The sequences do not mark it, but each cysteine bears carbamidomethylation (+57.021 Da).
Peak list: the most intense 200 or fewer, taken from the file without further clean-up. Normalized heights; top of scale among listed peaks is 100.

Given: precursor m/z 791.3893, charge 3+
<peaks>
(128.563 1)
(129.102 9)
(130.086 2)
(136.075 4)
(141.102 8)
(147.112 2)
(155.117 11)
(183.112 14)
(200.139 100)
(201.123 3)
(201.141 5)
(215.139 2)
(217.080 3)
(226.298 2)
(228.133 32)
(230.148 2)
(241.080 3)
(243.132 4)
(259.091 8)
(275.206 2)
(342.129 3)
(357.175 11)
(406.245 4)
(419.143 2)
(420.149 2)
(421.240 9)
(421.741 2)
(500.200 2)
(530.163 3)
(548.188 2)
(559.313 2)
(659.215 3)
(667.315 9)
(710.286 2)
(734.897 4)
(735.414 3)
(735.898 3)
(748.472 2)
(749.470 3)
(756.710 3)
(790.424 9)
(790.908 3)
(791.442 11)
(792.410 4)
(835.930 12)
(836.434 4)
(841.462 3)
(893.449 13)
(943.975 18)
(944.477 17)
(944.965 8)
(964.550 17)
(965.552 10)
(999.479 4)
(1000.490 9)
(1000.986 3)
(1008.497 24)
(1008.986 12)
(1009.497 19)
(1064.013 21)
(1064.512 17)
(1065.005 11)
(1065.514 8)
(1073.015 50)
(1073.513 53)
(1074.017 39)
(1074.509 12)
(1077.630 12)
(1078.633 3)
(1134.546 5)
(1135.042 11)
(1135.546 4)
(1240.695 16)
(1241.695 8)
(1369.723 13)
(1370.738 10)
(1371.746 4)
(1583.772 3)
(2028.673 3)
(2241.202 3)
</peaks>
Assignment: NIEETDSDVEYISETKIMKK
Assignment confidence: confident
Mods: none
Chemical formula: C101H166N24O39S
Mass error: -0.2 ppm
Intensity explained: 75%
Organism: Homo sapiens
Residues the ladder does not order: N1-I2, S7-D8, S13-E14, T15-I17
Peak annotations: 200.139 a2, 1073.513 y18^2+ 13C, 1073.015 y18^2+, 1074.017 y18^2+ 13C2, 228.133 b2, 1008.497 y17^2+, 1064.013 y18-H2O^2+, 943.975 y16^2+, 964.550 y8, 944.477 y16^2+ 13C, 1064.512 y18-H2O^2+ 13C, 1240.695 y10, 183.112 int(IS-H2O), 893.449 y15^2+, 1369.723 y11, 835.930 y14^2+, 1077.630 y9, 357.175 b3, 1065.005 y18-H2O^2+ 13C2, 965.552 y8 13C, 1370.738 y11 13C, 129.102 y1-H2O, 1241.695 y10 13C, 259.091 int(EE), 1065.514 y18-H2O^2+ 13C3, 201.141 a2 13C, 836.434 y14^2+ 13C, 243.132 int(IE), 734.897 y12^2+, 1371.746 y11 13C2, 406.245 y3, 136.075 Imm-Y, 999.479 y17-H2O^2+, 1078.633 y9 13C, 217.080 int(TD), 241.080 int(EE-H2O), 201.123 int(IS), 147.112 y1, 275.206 y2, 748.472 y6, 215.139 int(IE-CO), 230.148 int(TK), 130.086 y1-NH3

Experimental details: The sample originates from Homo sapiens. Proteins were subjected to digestion with trypsin. Peptide fragmentation: HCD.